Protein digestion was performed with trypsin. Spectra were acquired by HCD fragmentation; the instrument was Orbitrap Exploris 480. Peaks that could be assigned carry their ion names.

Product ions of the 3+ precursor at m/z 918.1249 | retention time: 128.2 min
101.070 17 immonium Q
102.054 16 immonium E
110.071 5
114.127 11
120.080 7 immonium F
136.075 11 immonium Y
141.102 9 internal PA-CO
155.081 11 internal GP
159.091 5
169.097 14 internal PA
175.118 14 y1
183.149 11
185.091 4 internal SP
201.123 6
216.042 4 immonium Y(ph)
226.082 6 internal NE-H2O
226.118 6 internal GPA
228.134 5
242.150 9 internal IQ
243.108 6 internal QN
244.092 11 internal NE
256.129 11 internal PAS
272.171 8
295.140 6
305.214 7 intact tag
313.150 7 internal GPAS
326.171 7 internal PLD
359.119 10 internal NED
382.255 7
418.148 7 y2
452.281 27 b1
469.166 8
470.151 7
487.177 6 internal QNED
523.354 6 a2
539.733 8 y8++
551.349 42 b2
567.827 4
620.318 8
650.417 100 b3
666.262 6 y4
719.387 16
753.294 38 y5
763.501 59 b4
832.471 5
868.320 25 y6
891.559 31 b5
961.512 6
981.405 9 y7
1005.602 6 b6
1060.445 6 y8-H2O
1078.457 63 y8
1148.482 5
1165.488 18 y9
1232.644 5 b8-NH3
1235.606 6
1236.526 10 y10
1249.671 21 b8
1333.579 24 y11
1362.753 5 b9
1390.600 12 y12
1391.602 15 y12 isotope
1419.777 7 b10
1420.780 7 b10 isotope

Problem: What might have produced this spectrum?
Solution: (+304.21)-FVVIQNEDLGPASPLDSTFY(+79.97)R, confident

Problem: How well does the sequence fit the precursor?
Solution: Theoretical m/z 918.1233; mass error +1.7 ppm.

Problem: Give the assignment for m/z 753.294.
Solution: The peak at m/z 753.294 is the ion y5, which here means the last 5 residues (STFYR), charge 1+.

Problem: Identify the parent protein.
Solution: Receptor tyrosine-protein kinase erbB-2 (ERBB2, P04626), residues 986 to 1006.

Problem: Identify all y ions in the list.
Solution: y1, y2, y4, y5, y6, y7, y8, y9, y10, y11 and y12.